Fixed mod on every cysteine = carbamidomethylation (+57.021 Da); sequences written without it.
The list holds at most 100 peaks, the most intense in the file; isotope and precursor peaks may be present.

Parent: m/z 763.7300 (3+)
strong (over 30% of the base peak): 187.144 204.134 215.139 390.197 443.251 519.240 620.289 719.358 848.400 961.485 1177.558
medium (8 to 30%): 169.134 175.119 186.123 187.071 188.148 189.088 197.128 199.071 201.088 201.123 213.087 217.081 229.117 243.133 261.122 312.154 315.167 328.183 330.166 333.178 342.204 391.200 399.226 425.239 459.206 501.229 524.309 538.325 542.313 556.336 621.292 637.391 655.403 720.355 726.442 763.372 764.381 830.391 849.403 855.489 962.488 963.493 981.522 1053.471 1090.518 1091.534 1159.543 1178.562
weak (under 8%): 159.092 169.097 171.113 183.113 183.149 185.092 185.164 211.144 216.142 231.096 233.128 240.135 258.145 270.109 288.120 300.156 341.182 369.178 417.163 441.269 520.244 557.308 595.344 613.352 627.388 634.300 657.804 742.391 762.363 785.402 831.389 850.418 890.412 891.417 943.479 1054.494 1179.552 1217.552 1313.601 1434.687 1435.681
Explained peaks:
y2 +GK 204.134
y3 +E 333.178
y4 +G 390.197
y5 +E 519.240
y6 +T 620.289
y7 +V 719.358
y8 +E 848.400
y9 +L 961.485
y10 +E 1090.518
y11 +S 1177.558
y14 +SGI 1434.687
b2 +TL 215.139
b4 +ID 443.251
b5 +L 556.336
b6 +V 655.403
b7 +A 726.442
b8 +E 855.489
y2-H2O 186.123
y3-H2O 315.167
y5-H2O 501.229
y8-H2O 830.391
y9-H2O 943.479
y11-H2O 1159.543
b2-H2O 197.128
b4-H2O 425.239
b5-H2O 538.325
b6-H2O 637.391
b10-H2O 981.522
a2 187.144
int(VA) 171.113
int(IS-H2O) 183.113
int(EG) 187.071
int(ES-CO) 189.088
int(ES-H2O) 199.071
int(AE) 201.088
int(IS) 201.123
int(TE-H2O) 213.087
int(ES) 217.081
int(ID) 229.117
int(TE) 231.096
int(SGI-H2O) 240.135
int(EL) 243.133
int(SGI) 258.145
int(AES-H2O) 270.109
int(AES) 288.120
int(VAE) 300.156
int(ISE-H2O) 312.154
int(ISE) 330.166
int(LID) 342.204
int(DLVA) 399.226
int(TEGE) 417.163
int(IDLV) 441.269
int(SELE) 459.206
a2 iso1 188.148
b2 iso1 216.142
y4 iso1 391.200
y5 iso1 520.244
y6 iso1 621.292
y7 iso1 720.355
y8-H2O iso1 831.389
y8 iso1 849.403
y9 iso1 962.488
y9 iso2 963.493
y11 iso1 1178.562
y14 iso1 1435.681
Candidate: TLIDLVAESGISELEVTEGEGK
Probability correct: 95%
Chemical formula: C98H165N23O39; Share of listed intensity explained: 82%; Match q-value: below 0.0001; Protein match: Biotin carboxyl carrier protein of acetyl-CoA carboxylase (accB, Q1LIU0); Observed mass: 2288.168 Da

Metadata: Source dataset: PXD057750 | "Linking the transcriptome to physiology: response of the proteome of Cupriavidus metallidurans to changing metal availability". Source species: Cupriavidus metallidurans CH34. The sample was digested using trypsin. Data were collected with HCD fragmentation on Orbitrap Exploris 480.